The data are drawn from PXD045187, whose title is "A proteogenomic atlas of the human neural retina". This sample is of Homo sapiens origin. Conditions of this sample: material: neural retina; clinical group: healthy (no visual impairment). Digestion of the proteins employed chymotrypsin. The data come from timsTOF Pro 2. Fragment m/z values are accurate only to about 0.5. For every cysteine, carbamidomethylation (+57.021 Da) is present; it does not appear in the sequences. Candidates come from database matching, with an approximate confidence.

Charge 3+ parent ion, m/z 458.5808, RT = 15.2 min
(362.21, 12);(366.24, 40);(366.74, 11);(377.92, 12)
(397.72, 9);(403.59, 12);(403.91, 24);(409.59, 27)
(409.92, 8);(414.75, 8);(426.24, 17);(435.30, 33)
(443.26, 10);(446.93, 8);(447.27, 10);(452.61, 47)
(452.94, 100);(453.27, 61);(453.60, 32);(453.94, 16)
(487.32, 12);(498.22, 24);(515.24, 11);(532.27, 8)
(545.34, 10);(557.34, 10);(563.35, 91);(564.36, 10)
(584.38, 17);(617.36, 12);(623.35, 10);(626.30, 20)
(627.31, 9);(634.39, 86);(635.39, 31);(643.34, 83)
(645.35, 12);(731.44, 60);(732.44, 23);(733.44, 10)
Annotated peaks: y3 +IRF = 435.30; y4 +Q = 563.35; y5 +A = 634.39; y6 +P = 731.44; y6++ = 366.24; y10++ = 623.35; b4 = 515.24; b5 +K = 643.34; y4-H2O = 545.34; y10-H2O+++ = 409.92; b4-NH3 = 498.22; parent-H2O+++ = 452.94; y4 iso1 = 564.36; y5 iso1 = 635.39; y6 iso1 = 732.44
Shortlist:
1. QDRDKPAQIRF - 0.99
Modified residues: none
Calculated monoisotopic mass: 1372.7211 Da
Precursor error: -0.4 ppm
Intensity explained: 59%
Backbone bonds with an ion: 6 of 10
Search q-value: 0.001
Taxon: Homo sapiens
Neutral mass: 1372.721 Da